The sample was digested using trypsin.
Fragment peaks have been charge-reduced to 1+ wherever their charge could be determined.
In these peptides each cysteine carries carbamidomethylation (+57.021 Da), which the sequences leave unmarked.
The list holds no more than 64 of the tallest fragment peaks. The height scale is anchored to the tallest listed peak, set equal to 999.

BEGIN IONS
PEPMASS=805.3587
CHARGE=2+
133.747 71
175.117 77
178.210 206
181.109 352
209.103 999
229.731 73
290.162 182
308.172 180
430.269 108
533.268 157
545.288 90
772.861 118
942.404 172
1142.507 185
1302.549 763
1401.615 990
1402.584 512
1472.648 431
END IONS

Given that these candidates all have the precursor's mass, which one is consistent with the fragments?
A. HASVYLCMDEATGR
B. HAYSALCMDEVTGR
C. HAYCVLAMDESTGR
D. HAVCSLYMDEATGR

Chosen: D (HAVCSLYMDEATGR). b and y ion matches: 5 for A, 4 for B, 4 for C and 9 for D.

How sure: 99%
Peak identities: {"y(1)": 175.117, "a(2)": 181.109, "b(2)": 209.103, "b(3)-18": 290.162, "b(3)": 308.172, "y(5)": 533.268, "y(8)": 942.404, "y(10)": 1142.507, "y(11)": 1302.549, "y(12)": 1401.615, "y(13)": 1472.648}